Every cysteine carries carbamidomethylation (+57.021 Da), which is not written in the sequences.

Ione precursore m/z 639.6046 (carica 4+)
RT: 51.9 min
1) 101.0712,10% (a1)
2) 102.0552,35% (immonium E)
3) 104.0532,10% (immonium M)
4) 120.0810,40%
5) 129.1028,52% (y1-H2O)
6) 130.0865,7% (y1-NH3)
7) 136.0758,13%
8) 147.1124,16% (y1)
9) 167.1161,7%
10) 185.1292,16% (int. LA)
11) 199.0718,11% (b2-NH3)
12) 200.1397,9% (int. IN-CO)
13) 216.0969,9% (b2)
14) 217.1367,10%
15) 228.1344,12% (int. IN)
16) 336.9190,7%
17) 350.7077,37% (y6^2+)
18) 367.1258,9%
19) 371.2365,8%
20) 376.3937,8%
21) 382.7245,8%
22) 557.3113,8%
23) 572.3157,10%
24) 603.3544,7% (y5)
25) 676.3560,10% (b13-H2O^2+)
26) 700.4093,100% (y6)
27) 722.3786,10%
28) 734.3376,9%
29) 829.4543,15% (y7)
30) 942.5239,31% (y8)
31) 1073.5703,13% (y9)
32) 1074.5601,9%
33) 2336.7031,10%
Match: QSLADTTKPSLINIMIEPQATRK
Posterior probability: 90%
Mods: none
Explained intensity: 71%
Bonds covered: 7 of 22
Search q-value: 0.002
Source protein: 2-hydroxyacyl-CoA lyase 1 (HACL1, Q9UJ83)
Order not fixed by the main ion series: Q1-S2, L3-I14, Q19-R22

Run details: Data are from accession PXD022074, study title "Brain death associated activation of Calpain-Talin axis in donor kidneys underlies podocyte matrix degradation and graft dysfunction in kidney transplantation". The sample comes from Homo sapiens. Protease: trypsin. The experiment used Q Exactive HF as its mass spectrometer.